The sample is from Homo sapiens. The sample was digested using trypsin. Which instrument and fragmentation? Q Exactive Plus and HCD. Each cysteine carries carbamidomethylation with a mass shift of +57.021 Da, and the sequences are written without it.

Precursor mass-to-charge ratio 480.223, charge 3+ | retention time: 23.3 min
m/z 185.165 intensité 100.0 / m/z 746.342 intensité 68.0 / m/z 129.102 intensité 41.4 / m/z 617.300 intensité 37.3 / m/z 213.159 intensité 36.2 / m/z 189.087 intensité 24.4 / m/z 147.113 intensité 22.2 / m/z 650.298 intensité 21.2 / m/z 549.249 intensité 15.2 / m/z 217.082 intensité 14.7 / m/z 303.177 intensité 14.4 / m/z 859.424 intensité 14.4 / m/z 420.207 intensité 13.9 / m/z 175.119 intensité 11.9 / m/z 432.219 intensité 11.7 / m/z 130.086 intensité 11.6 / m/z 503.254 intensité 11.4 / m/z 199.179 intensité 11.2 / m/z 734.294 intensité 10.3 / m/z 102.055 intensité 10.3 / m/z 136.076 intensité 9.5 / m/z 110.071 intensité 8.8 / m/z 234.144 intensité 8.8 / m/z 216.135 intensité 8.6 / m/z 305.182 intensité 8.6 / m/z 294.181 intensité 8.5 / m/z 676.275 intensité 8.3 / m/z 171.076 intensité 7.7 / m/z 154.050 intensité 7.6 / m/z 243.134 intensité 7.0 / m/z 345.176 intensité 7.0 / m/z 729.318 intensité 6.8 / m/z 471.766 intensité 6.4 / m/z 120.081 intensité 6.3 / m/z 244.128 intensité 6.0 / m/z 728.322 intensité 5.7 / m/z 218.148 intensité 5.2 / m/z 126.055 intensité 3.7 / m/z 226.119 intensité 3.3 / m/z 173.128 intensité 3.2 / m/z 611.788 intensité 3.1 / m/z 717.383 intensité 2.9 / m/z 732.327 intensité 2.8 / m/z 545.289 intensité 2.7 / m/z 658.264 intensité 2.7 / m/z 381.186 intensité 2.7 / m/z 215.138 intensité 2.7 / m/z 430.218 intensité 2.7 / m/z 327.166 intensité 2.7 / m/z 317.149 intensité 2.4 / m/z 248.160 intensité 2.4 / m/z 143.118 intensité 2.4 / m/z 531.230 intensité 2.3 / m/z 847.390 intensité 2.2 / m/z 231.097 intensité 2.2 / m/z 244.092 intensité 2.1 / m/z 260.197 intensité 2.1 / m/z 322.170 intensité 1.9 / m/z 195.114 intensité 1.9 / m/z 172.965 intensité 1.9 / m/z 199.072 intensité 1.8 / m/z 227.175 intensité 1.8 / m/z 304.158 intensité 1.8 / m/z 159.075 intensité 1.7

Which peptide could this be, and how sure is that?
SEDKESLTEDASK (confidence 99%)

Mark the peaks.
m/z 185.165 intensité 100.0 ? / m/z 746.342 intensité 68.0 ? / m/z 129.102 intensité 41.4 y1-H2O / m/z 617.300 intensité 37.3 ? / m/z 213.159 intensité 36.2 ? / m/z 189.087 intensité 24.4 a2 / m/z 147.113 intensité 22.2 y1 / m/z 650.298 intensité 21.2 y6 / m/z 549.249 intensité 15.2 y5 / m/z 217.082 intensité 14.7 b2 / m/z 303.177 intensité 14.4 ? / m/z 859.424 intensité 14.4 ? / m/z 420.207 intensité 13.9 y4 / m/z 175.119 intensité 11.9 ? / m/z 432.219 intensité 11.7 ? / m/z 130.086 intensité 11.6 y1-NH3 / m/z 503.254 intensité 11.4 ? / m/z 199.179 intensité 11.2 ? / m/z 734.294 intensité 10.3 ? / m/z 102.055 intensité 10.3 immonium E / m/z 136.076 intensité 9.5 ? / m/z 110.071 intensité 8.8 ? / m/z 234.144 intensité 8.8 y2 / m/z 216.135 intensité 8.6 y2-H2O / m/z 305.182 intensité 8.6 y3 / m/z 294.181 intensité 8.5 ? / m/z 676.275 intensité 8.3 b6 / m/z 171.076 intensité 7.7 ? / m/z 154.050 intensité 7.6 ? / m/z 243.134 intensité 7.0 ? / m/z 345.176 intensité 7.0 int KES / m/z 729.318 intensité 6.8 ? / m/z 471.766 intensité 6.4 ? / m/z 120.081 intensité 6.3 ? / m/z 244.128 intensité 6.0 ? / m/z 728.322 intensité 5.7 ? / m/z 218.148 intensité 5.2 ? / m/z 126.055 intensité 3.7 ? / m/z 226.119 intensité 3.3 ? / m/z 173.128 intensité 3.2 ? / m/z 611.788 intensité 3.1 y11++ / m/z 717.383 intensité 2.9 ? / m/z 732.327 intensité 2.8 ? / m/z 545.289 intensité 2.7 ? / m/z 658.264 intensité 2.7 b6-H2O / m/z 381.186 intensité 2.7 ? / m/z 215.138 intensité 2.7 ? / m/z 430.218 intensité 2.7 ? / m/z 327.166 intensité 2.7 int KES-H2O / m/z 317.149 intensité 2.4 ? / m/z 248.160 intensité 2.4 ? / m/z 143.118 intensité 2.4 ? / m/z 531.230 intensité 2.3 ? / m/z 847.390 intensité 2.2 ? / m/z 231.097 intensité 2.2 ? / m/z 244.092 intensité 2.1 ? / m/z 260.197 intensité 2.1 ? / m/z 322.170 intensité 1.9 ? / m/z 195.114 intensité 1.9 ? / m/z 172.965 intensité 1.9 ? / m/z 199.072 intensité 1.8 b2-H2O / m/z 227.175 intensité 1.8 ? / m/z 304.158 intensité 1.8 ? / m/z 159.075 intensité 1.7 ?

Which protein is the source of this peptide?
Fanconi anemia group D2 protein (FANCD2, Q9BXW9), residues 10 to 22.

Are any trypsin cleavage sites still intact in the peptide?
After K4; 1 in total.

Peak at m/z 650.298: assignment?
It is y6 at m/z 650.298: the last 6 residues (TEDASK), charge 1+.

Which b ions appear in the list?
b2 and b6.